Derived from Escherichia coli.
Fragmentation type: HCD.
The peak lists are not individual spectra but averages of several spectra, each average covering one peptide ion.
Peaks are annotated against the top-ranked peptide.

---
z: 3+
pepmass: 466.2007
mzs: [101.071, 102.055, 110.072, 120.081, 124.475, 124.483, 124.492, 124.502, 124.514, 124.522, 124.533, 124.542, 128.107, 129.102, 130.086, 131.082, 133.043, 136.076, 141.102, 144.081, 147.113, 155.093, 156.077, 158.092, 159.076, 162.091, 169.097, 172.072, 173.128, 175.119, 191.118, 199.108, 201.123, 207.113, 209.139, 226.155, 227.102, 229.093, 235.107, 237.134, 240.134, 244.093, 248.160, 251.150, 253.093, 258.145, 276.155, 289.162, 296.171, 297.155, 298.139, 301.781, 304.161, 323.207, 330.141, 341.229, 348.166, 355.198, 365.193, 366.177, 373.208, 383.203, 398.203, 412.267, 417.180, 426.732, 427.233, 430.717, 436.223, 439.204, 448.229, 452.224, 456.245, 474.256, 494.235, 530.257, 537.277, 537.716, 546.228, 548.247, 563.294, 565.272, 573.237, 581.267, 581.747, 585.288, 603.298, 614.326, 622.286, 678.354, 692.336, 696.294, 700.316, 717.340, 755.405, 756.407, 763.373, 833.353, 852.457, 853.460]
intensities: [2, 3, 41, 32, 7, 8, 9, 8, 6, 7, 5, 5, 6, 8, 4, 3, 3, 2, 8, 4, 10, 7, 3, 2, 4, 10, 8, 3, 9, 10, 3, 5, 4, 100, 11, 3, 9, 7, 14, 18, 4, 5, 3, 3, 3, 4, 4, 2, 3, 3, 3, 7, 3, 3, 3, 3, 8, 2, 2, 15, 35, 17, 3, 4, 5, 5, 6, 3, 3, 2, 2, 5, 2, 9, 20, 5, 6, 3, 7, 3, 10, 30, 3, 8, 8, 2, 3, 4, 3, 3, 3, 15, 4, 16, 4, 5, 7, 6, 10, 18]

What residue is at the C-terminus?
R, that is, arginine.

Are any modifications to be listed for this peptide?
Nope.

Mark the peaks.
m/z 207.113: a2
m/z 110.072: imm. H
m/z 120.081: imm. F
m/z 696.294: y5
m/z 235.107: b2
m/z 175.119: y1
m/z 581.267: y4
m/z 581.747: y10^2
m/z 546.228: y9^2
m/z 833.353: y6
m/z 452.224: y3
m/z 417.180: y6^2
m/z 573.237: y10-NH3^2
m/z 330.141: int ASGN
m/z 102.055: imm. E
m/z 537.716: y9-NH3^2
m/z 136.076: imm. Y
m/z 289.162: y2
m/z 158.092: y1-NH3

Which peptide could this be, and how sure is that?
* SFASGNHDEYNR (99%)